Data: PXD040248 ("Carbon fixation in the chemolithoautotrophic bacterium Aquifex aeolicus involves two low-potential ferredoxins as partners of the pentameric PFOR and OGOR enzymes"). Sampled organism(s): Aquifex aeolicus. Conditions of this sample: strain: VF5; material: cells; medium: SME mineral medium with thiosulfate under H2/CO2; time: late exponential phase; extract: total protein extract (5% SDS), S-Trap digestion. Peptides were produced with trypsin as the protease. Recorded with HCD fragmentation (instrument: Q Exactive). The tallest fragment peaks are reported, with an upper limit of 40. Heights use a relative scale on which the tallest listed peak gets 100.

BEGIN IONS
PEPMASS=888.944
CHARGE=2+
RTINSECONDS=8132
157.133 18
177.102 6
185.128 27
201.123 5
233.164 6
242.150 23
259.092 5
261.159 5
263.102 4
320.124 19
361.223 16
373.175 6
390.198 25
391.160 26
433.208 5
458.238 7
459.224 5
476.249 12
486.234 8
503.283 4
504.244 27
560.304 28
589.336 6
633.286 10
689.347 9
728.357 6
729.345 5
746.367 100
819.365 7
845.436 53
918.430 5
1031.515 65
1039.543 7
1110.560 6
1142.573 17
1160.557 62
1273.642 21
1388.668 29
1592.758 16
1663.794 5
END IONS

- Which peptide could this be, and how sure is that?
  IAGFDIEWVGEGINEK
Confidence in the match: 99%

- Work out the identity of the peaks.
  746.367 (b7); 1031.515 (b9); 1160.557 (y10); 845.436 (y8); 1388.668 (y12); 560.304 (y5); 185.128 (b2); 504.244 (b5); 391.160 (int(AGFD)); 390.198 (y3); 242.150 (b3); 1273.642 (y11); 320.124 (int(GFD)); 157.133 (a2); 1592.758 (y14); 476.249 (a5); 689.347 (y6); 486.234 (b5-18); 728.357 (b7-18); 373.175 (y3-17); 729.345 (y7-17); 1663.794 (y15); 433.208 (int(GFDI)); 263.102 (int(FD)); 503.283 (y4)

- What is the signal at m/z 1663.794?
  m/z 1663.794 represents y15, namely the last 15 residues (AGFDIEWVGEGINEK), charge 1+.

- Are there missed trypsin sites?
  None present.

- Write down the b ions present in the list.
  b2, b3, b5, b7 and b9.